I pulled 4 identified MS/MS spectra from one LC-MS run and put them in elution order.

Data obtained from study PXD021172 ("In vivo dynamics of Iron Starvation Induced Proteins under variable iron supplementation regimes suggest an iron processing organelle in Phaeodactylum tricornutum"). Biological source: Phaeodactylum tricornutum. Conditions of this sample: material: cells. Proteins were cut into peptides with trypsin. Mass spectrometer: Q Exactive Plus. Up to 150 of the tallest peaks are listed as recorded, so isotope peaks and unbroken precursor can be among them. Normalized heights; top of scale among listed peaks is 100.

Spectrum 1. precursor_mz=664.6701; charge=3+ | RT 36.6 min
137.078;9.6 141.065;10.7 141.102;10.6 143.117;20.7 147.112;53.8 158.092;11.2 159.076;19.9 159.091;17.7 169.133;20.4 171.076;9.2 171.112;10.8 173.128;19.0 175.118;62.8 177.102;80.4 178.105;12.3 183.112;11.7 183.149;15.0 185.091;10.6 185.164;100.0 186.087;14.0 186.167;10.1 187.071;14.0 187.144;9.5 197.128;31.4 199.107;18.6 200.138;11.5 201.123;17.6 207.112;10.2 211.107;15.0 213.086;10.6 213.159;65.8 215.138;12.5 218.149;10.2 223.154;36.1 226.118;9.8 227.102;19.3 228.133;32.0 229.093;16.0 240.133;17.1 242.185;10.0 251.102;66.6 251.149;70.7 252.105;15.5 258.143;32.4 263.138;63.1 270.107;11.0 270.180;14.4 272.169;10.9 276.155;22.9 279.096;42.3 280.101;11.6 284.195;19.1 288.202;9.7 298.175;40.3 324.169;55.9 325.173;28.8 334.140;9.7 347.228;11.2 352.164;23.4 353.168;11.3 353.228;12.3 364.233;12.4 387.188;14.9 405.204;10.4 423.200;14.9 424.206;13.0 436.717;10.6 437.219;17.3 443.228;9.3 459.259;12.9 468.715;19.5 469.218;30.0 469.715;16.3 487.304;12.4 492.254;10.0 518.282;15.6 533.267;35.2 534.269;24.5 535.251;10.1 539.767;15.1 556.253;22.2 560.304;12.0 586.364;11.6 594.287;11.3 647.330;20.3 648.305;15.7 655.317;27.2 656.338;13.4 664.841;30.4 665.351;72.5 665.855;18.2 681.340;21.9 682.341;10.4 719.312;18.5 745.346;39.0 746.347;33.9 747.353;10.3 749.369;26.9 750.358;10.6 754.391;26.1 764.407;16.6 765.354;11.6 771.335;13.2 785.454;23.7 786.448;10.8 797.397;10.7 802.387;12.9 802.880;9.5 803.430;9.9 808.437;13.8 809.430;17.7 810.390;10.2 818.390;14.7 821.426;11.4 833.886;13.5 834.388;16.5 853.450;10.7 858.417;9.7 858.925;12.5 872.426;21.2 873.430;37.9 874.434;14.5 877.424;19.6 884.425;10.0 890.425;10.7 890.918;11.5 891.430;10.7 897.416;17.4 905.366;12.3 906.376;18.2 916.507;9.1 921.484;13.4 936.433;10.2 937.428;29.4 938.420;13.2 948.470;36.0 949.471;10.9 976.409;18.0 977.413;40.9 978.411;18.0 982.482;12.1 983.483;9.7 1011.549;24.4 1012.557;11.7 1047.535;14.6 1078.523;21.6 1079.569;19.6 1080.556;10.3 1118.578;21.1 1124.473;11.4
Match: IVLHLKEDM[+15.9949]SEYLEEK
Estimated confidence: almost certain, 99%
Lower-ranked matches: -
Mods: oxidation on M9; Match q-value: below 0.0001
Fragment assignments:
m/z 147.112: y1+
m/z 185.164: a2+
m/z 186.167: a2+ iso1
m/z 213.159: b2+
m/z 258.143: y2-H2O+
m/z 276.155: y2+
m/z 387.188: y3-H2O+
m/z 518.282: y4+
m/z 647.330: b11-H2O++
m/z 656.338: b11++
m/z 681.340: y5+
m/z 682.341: y5+ iso1
m/z 765.354: y12++
m/z 810.390: y6+
m/z 833.886: y13++
m/z 834.388: y13++ iso1
m/z 858.925: b14++
m/z 890.425: y14++
m/z 897.416: y7+

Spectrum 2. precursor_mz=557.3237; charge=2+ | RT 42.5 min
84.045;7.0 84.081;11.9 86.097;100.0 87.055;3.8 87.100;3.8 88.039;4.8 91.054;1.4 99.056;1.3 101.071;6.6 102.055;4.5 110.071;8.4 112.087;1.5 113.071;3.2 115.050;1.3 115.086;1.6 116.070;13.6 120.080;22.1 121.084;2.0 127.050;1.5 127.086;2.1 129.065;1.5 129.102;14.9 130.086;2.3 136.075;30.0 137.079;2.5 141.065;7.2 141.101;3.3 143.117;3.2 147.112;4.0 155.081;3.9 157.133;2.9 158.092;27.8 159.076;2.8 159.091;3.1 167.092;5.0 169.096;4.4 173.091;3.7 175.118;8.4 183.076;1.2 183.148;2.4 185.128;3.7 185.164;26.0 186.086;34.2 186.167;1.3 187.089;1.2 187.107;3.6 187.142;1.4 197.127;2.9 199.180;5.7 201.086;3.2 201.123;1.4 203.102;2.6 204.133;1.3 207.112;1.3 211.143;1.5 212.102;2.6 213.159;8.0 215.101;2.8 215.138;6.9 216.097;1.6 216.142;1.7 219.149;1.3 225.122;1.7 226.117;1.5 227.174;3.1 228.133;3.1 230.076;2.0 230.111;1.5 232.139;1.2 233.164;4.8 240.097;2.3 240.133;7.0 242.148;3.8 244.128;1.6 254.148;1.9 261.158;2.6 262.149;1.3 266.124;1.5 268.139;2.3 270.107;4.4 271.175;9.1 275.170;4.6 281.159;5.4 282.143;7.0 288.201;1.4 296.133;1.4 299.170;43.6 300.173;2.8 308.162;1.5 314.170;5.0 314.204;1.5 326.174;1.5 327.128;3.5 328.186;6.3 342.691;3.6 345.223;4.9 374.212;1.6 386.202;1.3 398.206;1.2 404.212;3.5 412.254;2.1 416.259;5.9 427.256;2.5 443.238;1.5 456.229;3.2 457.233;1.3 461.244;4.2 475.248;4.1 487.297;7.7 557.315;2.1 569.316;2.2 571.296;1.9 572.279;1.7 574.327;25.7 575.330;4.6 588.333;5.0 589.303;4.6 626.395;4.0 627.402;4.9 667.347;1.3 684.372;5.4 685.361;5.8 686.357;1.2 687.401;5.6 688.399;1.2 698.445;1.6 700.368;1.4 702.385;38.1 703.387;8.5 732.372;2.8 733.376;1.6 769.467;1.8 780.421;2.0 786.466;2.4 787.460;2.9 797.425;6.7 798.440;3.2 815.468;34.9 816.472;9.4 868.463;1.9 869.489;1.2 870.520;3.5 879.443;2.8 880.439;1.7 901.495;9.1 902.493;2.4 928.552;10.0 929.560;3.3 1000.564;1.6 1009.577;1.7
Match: NALLQSAAGRL
Estimated confidence: almost certain, 99%
Lower-ranked matches: -
Mods: none; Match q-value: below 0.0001
Fragment assignments:
m/z 84.045: immonium Q-NH3
m/z 86.097: immonium L/I
m/z 87.055: a1+
m/z 87.100: immonium L/I iso1
m/z 101.071: immonium Q
m/z 112.087: immonium R-NH3
m/z 129.065: internal AG
m/z 141.065: internal SA-H2O
m/z 157.133: internal AL-CO
m/z 158.092: a2+
m/z 159.076: internal SA
m/z 185.128: internal AL
m/z 186.086: b2+
m/z 187.089: b2+ iso1
m/z 199.180: internal LL-CO
m/z 212.102: internal SAA-H2O
m/z 216.097: internal QS
m/z 227.174: internal LL
m/z 230.111: internal SAA
m/z 242.148: internal LQ
m/z 271.175: a3+
m/z 281.159: b3-H2O+
m/z 282.143: b3-NH3+
m/z 288.201: y2+
m/z 299.170: b3+
m/z 300.173: b3+ iso1
m/z 342.691: y7-H2O++
m/z 345.223: y3+
m/z 412.254: b4+
m/z 416.259: y4+
m/z 487.297: y5+
m/z 574.327: y6+
m/z 575.330: y6+ iso1
m/z 684.372: y7-H2O+
m/z 685.361: y7-NH3+
m/z 702.385: y7+
m/z 703.387: y7+ iso1
m/z 798.440: y8-NH3+
m/z 815.468: y8+
m/z 816.472: y8+ iso1
m/z 928.552: y9+
m/z 929.560: y9+ iso1

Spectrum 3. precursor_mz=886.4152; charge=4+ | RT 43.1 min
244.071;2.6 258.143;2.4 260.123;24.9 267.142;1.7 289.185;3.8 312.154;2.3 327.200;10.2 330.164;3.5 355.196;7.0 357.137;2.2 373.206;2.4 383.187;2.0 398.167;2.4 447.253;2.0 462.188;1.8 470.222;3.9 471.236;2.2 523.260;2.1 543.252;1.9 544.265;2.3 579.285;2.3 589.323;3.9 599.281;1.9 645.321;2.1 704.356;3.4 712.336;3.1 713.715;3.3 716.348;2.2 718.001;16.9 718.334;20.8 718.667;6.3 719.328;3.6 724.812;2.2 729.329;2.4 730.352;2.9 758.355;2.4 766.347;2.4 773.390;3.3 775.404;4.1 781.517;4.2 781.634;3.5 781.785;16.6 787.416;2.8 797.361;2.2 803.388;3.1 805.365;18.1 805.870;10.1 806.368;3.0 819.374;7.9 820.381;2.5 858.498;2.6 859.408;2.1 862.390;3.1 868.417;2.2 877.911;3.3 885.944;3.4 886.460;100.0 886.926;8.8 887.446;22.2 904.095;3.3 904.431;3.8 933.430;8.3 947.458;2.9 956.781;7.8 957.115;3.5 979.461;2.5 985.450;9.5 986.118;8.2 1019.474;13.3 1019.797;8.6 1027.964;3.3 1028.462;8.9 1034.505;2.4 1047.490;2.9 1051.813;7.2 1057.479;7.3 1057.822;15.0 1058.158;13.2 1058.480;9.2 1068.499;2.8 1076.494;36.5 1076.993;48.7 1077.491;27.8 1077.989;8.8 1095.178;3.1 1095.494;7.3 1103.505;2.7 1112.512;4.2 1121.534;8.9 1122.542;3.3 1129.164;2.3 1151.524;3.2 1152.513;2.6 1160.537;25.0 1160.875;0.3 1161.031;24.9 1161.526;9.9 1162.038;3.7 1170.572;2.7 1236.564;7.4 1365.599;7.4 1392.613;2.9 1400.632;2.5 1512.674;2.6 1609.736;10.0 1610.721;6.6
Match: SATLDTSASSSSKPAPPSFNPFEDSSKDDAASAAAK
Estimated confidence: almost certain, 99%
Lower-ranked matches: -
Mods: none; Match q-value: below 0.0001
Fragment assignments:
m/z 260.123: b3+
m/z 289.185: y3+
m/z 312.154: internal TLD-H2O
m/z 330.164: internal TLD
m/z 355.196: b4-H2O+
m/z 373.206: b4+
m/z 447.253: y5+
m/z 470.222: b5-H2O+
m/z 543.252: internal PPSFN
m/z 589.323: y7+
m/z 704.356: y8+
m/z 718.001: y21+++
m/z 718.334: y21+++ iso1
m/z 718.667: y21+++ iso2
m/z 729.329: b8-H2O+
m/z 805.365: y16++
m/z 805.870: y16++ iso1
m/z 806.368: y16++ iso2
m/z 819.374: y9+
m/z 820.381: y9+ iso1
m/z 862.390: y17++
m/z 985.450: b29+++
m/z 1027.964: y20++
m/z 1034.505: y11+
m/z 1057.479: y32+++
m/z 1057.822: y32+++ iso1
m/z 1058.158: y32+++ iso2
m/z 1076.494: y21++
m/z 1076.993: y21++ iso1
m/z 1077.491: y21++ iso2
m/z 1077.989: y21++ iso3
m/z 1095.178: y33+++
m/z 1103.505: y22-NH3++
m/z 1121.534: y12+
m/z 1122.542: y12+ iso1
m/z 1151.524: y23-H2O++
m/z 1160.537: y23++
m/z 1161.031: y23++ iso1
m/z 1161.526: y23++ iso2
m/z 1162.038: y23++ iso3
m/z 1236.564: y13+
m/z 1365.599: y14+
m/z 1512.674: y15+
m/z 1609.736: y16+

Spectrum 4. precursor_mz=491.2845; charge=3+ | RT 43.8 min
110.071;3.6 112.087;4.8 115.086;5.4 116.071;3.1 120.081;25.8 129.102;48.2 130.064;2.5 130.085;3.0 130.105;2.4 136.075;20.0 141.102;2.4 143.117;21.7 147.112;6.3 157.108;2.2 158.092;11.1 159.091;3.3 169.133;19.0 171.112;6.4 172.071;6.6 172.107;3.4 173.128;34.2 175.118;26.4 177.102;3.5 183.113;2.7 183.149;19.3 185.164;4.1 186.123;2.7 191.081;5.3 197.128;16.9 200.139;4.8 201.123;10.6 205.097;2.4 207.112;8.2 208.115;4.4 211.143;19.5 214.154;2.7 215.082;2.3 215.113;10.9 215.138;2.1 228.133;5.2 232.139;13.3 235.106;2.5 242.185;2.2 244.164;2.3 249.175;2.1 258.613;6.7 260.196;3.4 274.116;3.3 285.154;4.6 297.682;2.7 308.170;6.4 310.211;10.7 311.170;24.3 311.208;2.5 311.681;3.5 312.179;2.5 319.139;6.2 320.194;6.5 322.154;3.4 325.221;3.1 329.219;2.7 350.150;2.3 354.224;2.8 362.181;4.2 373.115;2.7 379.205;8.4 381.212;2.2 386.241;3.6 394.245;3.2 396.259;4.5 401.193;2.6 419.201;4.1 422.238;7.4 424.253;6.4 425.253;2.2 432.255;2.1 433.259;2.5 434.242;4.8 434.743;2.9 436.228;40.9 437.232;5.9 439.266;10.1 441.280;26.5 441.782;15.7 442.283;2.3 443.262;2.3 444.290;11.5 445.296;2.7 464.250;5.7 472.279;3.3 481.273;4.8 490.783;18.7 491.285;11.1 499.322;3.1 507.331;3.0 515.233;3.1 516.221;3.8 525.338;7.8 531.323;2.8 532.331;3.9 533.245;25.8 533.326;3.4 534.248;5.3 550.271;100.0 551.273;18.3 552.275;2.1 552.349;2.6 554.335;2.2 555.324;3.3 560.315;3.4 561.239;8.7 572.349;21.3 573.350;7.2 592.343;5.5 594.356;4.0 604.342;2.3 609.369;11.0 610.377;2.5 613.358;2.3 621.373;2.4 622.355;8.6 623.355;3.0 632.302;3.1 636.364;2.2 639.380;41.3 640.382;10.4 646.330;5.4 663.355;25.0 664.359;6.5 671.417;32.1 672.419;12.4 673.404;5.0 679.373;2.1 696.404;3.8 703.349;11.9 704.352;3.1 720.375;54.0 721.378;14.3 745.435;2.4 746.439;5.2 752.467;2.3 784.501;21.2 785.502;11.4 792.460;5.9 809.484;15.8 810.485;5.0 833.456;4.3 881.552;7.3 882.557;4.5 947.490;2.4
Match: SLKPVNIGINGFGR
Estimated confidence: almost certain, 99%
Lower-ranked matches: -
Mods: none; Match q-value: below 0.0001
Fragment assignments:
m/z 112.087: immonium R-NH3
m/z 120.081: immonium F
m/z 143.117: internal IG-CO
m/z 157.108: y1-H2O+
m/z 158.092: y1-NH3+
m/z 171.112: internal IG
m/z 172.071: internal NG
m/z 173.128: a2+
m/z 175.118: y1+
m/z 177.102: internal GF-CO
m/z 183.113: b2-H2O+
m/z 200.139: internal NI-CO
m/z 201.123: b2+
m/z 205.097: internal GF
m/z 215.113: y2-NH3+
m/z 228.133: internal NI
m/z 232.139: y2+
m/z 242.185: internal LK
m/z 285.154: internal NIG
m/z 311.170: internal PVN
m/z 311.208: b3-H2O+
m/z 311.681: b6-NH3++
m/z 319.139: internal NGF
m/z 320.194: b6++
m/z 325.221: internal KPV
m/z 329.219: b3+
m/z 362.181: y3-NH3+
m/z 379.205: y3+
m/z 419.201: y4-NH3+
m/z 424.253: internal PVNI
m/z 425.253: internal PVNI iso1
m/z 436.228: y4+
m/z 437.232: y4+ iso1
m/z 439.266: internal KPVN
m/z 481.273: internal PVNIG
m/z 491.285: p+++
m/z 507.331: b5-H2O+
m/z 525.338: b5+
m/z 533.245: y5-NH3+
m/z 534.248: y5-NH3+ iso1
m/z 550.271: y5+
m/z 551.273: y5+ iso1
m/z 552.275: y5+ iso2
m/z 621.373: b6-H2O+
m/z 622.355: b6-NH3+
m/z 623.355: b6-NH3+ iso1
m/z 636.364: y12++
m/z 639.380: b6+
m/z 640.382: b6+ iso1
m/z 646.330: y6-NH3+
m/z 663.355: y6+
m/z 664.359: y6+ iso1
m/z 703.349: y7-NH3+
m/z 704.352: y7-NH3+ iso1
m/z 720.375: y7+
m/z 721.378: y7+ iso1
m/z 752.467: b7+
m/z 792.460: b8-NH3+
m/z 809.484: b8+
m/z 810.485: b8+ iso1
m/z 833.456: y8+
Likely interfering peptide: VPLVQGVLR/2 at m/z 490.82, with b2+ 197.128, b3+ 310.211, y4+ 444.290, y5+ 572.349, b6+ 594.356, y6+ 671.417, y7+ 784.501, y8+ 881.552